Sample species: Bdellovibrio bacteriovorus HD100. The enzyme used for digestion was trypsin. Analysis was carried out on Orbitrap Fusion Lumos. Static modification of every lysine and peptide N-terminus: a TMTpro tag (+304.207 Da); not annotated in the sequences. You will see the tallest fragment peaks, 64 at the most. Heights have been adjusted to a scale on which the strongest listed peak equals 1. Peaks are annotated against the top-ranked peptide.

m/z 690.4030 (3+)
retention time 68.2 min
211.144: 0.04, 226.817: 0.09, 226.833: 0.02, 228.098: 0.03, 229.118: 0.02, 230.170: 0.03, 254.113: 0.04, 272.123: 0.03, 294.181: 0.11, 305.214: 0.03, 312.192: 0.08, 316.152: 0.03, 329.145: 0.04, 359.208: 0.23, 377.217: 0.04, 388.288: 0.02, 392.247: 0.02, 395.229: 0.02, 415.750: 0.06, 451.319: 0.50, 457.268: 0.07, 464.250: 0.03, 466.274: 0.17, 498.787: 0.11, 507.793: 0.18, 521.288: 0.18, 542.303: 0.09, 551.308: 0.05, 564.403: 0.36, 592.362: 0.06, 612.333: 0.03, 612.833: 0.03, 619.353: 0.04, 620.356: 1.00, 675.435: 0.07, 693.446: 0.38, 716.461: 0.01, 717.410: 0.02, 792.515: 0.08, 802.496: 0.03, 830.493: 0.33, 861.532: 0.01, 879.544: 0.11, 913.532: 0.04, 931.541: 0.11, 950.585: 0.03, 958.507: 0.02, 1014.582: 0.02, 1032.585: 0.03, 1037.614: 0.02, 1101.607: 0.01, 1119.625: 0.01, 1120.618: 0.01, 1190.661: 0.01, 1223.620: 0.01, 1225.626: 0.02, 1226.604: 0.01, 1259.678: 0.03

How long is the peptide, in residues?
Length: 14 residues.

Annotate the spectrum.
211.14 int. PL, 229.12 int. EV, 294.18 int. PLT-H2O, 305.21 intact tag, 312.19 int. PLT, 316.15 int. SVE, 392.25 b1, 451.32 y1, 521.29 b2, 564.40 y2, 592.36 a3, 620.36 b3, 675.44 y3-H2O, 693.45 y3, 717.41 b4, 792.52 y4, 802.50 a5, 830.49 b5, 861.53 y5-H2O, 879.54 y5, 913.53 b6-H2O, 931.54 b6, 950.59 y6, 1014.58 b7-H2O, 1032.59 b7, 1037.61 y7, 1101.61 b8-H2O, 1119.63 b8, 1190.66 b9, 1259.68 b10-H2O

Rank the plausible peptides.
SEVPLTTSASVEIK (almost certain)